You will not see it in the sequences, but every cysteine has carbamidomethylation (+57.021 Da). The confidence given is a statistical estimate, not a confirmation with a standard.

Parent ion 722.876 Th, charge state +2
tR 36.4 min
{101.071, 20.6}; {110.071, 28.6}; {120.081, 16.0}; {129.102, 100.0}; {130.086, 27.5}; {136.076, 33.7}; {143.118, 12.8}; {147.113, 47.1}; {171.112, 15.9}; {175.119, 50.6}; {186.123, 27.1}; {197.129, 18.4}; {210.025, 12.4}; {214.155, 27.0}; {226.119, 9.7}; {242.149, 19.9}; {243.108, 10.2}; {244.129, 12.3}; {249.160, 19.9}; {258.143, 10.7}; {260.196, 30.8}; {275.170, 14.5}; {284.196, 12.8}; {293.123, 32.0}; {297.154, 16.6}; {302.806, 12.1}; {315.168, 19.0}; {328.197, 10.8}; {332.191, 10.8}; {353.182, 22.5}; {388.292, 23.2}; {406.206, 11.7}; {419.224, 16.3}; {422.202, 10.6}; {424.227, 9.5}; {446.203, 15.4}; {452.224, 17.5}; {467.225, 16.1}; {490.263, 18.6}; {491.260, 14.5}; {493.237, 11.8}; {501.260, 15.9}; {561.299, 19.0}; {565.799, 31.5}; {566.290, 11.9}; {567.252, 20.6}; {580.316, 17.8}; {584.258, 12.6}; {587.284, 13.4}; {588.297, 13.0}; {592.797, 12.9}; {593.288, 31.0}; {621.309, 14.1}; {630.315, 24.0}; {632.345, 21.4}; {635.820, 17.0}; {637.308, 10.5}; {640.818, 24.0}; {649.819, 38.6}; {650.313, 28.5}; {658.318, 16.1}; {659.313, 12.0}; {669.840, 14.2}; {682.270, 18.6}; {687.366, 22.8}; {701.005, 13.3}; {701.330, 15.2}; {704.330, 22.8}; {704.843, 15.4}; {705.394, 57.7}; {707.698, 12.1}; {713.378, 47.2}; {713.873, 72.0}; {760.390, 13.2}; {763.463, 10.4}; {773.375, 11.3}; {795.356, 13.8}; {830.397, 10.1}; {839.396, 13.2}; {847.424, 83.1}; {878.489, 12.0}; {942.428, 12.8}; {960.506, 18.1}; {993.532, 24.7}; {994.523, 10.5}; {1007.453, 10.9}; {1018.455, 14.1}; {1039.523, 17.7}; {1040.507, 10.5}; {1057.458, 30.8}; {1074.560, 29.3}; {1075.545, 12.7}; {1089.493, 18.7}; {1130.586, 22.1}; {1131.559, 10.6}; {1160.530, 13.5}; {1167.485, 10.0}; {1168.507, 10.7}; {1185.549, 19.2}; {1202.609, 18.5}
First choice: GKEHDDIFDKLK 0.99
PTMs: none
Theoretical neutral mass: 1443.7358 Da
Matched intensity: 38%
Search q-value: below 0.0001
Observed mass: 1443.737 Da
Residues the ladder does not order: G1-K2
Matched peaks:
ion	m/z
imm H	110.071
imm F	120.081
y_1-H2O	129.102
y_1-NH3	130.086
y_1	147.113
b_2	186.123
y_2	260.196
b_3-H2O	297.154
b_3	315.168
y_3	388.292
a_4	424.227
b_4	452.224
y_9²⁺	565.799
b_5	567.252
b_10²⁺	593.288
y_10-H2O²⁺	621.309
y_10²⁺	630.315
b_11-H2O²⁺	640.818
b_11²⁺	649.819
b_6	682.270
precursor-H2O²⁺	713.873
y_6	763.463
b_7	795.356
y_7	878.489
b_8	942.428
y_8	993.532
b_9	1057.458
y_9	1130.586
b_10-NH3	1168.507
b_10	1185.549

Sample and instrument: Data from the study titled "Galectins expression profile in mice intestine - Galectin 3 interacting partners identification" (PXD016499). The specimen is from Mus musculus. Sample details: strain: C57BL/6; material: jejunum enterocytes. Proteolysis: trypsin. Ions fragmented via HCD.